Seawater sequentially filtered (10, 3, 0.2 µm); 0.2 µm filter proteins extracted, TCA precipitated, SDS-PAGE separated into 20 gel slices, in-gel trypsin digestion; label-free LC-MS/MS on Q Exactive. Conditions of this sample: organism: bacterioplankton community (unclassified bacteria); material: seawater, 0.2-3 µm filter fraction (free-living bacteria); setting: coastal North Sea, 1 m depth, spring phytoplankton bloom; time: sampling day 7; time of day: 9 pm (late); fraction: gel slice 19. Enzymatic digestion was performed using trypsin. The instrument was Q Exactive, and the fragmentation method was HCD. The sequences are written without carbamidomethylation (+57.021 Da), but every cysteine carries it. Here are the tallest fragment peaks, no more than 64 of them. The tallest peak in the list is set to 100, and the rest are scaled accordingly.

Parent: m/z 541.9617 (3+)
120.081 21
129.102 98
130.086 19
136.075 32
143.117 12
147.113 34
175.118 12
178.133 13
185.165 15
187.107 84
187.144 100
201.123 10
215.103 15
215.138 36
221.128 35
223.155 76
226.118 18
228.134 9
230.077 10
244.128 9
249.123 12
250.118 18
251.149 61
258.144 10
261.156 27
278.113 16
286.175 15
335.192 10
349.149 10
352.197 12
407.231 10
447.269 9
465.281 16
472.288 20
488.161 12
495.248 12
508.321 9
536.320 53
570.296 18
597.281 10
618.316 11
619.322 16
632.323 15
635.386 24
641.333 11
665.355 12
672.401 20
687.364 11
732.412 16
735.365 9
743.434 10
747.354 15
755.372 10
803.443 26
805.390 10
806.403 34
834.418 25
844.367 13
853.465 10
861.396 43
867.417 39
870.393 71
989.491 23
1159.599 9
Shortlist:
#1 HITLAVKNDEELNK, very strong
Modifications: none
Precursor error: +0.3 ppm
Bonds covered: 10 of 13
Neutral mass: 1622.863 Da
Order not fixed by the main ion series: H1-I2, E10-L12
Peak identities: y(1)-H2O = 129.10 | y(1)-NH3 = 130.09 | y(1) = 147.11 | a(2) = 223.16 | y(2)-NH3 = 244.13 | b(2) = 251.15 | y(2) = 261.16 | int. TLA = 286.18 | b(3) = 352.20 | b(4)-H2O = 447.27 | b(4) = 465.28 | int. NDEE = 488.16 | y(8)++ = 495.25 | a(5) = 508.32 | b(5) = 536.32 | y(5) = 632.32 | b(6) = 635.39 | y(12)++ = 687.36 | y(6) = 747.35 | y(7)-NH3 = 844.37 | y(7) = 861.40 | y(8) = 989.49 | y(10) = 1159.60